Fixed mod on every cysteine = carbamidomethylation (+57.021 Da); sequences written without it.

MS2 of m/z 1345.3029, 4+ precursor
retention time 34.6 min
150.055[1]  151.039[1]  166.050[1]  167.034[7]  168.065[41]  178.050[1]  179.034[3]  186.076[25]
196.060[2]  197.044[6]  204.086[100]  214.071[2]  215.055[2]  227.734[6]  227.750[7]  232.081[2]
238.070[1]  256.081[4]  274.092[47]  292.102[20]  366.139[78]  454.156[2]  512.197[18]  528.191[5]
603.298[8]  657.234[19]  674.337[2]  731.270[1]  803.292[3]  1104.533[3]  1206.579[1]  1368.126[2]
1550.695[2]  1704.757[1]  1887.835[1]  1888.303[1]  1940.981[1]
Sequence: not identified

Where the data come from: The protease here was trypsin. Fragmentation method: HCD.